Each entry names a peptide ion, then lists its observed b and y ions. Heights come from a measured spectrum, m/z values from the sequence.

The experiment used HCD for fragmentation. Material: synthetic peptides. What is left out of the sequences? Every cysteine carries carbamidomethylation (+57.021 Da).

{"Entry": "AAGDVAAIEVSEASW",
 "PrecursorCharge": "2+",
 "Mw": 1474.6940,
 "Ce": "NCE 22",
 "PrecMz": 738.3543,
 "msms": [[143.081, 2, "b2"], [205.097, 100, "y1"], [292.129, 59, "y2"], [315.130, 7, "b4"], [363.166, 8, "y3"], [414.198, 14, "b5"], [485.235, 15, "b6"], [492.209, 3, "y4"], [556.273, 25, "b7"], [579.241, 17, "y5"], [669.357, 37, "b8"], [678.309, 10, "y6"], [798.399, 12, "b9"], [807.352, 31, "y7"], [897.468, 17, "b10"], [920.436, 9, "y8"], [984.500, 4, "b11"], [991.473, 5, "y9"], [1062.510, 3, "y10"], [1113.542, 7, "b12"], [1184.579, 12, "b13"], [1271.611, 15, "b14"]]}

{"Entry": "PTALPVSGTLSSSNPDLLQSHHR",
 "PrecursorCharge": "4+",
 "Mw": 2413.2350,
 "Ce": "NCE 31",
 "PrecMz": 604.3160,
 "msms": [[175.119, 13, "y1"], [199.108, 7, "b2"], [270.145, 20, "b3"], [312.178, 10, "y2"], [368.197, 2, "y9(3+)"], [383.229, 41, "b4"], [445.751, 8, "y7(2+)"], [449.237, 8, "y3"], [480.282, 18, "b5"], [503.265, 4, "y8(2+)"], [536.269, 11, "y4"], [551.791, 42, "y9(2+)"], [579.350, 19, "b6"], [608.813, 18, "y10(2+)"], [652.329, 24, "y11(2+)"], [664.327, 15, "y5"], [666.382, 8, "b7"], [695.845, 34, "y12(2+)"], [723.404, 12, "b8"], [739.361, 100, "y13(2+)"], [777.411, 10, "y6"], [795.903, 17, "y14(2+)"], [824.451, 14, "b9"], [846.427, 4, "y15(2+)"], [874.937, 5, "y16(2+)"], [890.495, 6, "y7"], [918.453, 5, "y17(2+)"], [1005.522, 3, "y8"], [1102.575, 15, "y9"]]}

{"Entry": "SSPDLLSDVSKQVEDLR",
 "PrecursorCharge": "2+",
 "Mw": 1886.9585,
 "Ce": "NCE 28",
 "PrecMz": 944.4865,
 "msms": [[175.071, 1, "b2"], [175.119, 6, "y1"], [288.203, 45, "y2"], [387.151, 6, "b4"], [403.230, 4, "y3"], [500.235, 10, "b5"], [532.273, 4, "y4"], [537.301, 1, "y9(2+)"], [613.319, 7, "b6"], [631.341, 6, "y5"], [638.331, 4, "y11(2+)"], [694.873, 8, "y12(2+)"], [700.351, 1, "b7"], [751.415, 21, "y13(2+)"], [759.400, 10, "y6"], [808.928, 1, "y14(2+)"], [815.378, 3, "b8"], [857.455, 100, "y15(2+)"], [887.495, 8, "y7"], [900.971, 7, "y16(2+)"], [914.447, 4, "b9"], [974.527, 27, "y8"], [1001.479, 2, "b10"], [1073.595, 15, "y9"], [1129.573, 1, "b11"], [1188.622, 18, "y10"], [1257.632, 5, "b12"], [1275.654, 53, "y11"], [1356.701, 3, "b13"], [1388.738, 21, "y12"], [1485.743, 2, "b14"], [1501.822, 3, "y13"], [1600.770, 21, "b15"], [1616.849, 2, "y14"], [1713.854, 2, "b16"], [1713.902, 2, "y15"]]}

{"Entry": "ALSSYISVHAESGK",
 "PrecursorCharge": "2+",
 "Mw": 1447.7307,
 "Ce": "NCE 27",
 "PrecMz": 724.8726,
 "msms": [[147.113, 5, "y1"], [185.128, 38, "b2"], [204.134, 5, "y2"], [272.160, 14, "b3"], [291.166, 19, "y3"], [359.193, 4, "b4"], [420.209, 8, "y4"], [464.248, 6, "y9(2+)"], [491.246, 21, "y5"], [522.256, 18, "b5"], [545.780, 15, "y10(2+)"], [589.296, 25, "y11(2+)"], [628.305, 44, "y6"], [632.812, 98, "y12(2+)"], [635.340, 8, "b6"], [689.354, 18, "y13(2+)"], [727.373, 21, "y7"], [814.405, 100, "y8"], [927.489, 78, "y9"], [958.499, 8, "b9"], [1029.536, 2, "b10"], [1090.553, 35, "y10"], [1158.579, 11, "b11"], [1177.585, 30, "y11"], [1264.617, 60, "y12"], [1302.632, 1, "b13"]]}

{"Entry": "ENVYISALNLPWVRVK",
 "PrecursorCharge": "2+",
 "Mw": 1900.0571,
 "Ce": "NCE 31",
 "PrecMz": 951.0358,
 "msms": [[147.113, 4, "y1"], [244.093, 46, "b2"], [343.161, 67, "b3"], [402.282, 18, "y3"], [501.351, 6, "y4"], [506.225, 32, "b4"], [619.309, 13, "b5"], [698.427, 7, "y12(2+)"], [706.341, 4, "b6"], [777.378, 5, "b7"], [779.959, 16, "y13(2+)"], [784.483, 76, "y6"], [829.493, 6, "y14(2+)"], [890.462, 6, "b8"], [897.567, 15, "y7"], [1011.610, 37, "y8"], [1117.589, 7, "b10"], [1124.694, 30, "y9"], [1195.731, 25, "y10"], [1282.763, 100, "y11"], [1395.847, 41, "y12"], [1558.910, 20, "y13"]]}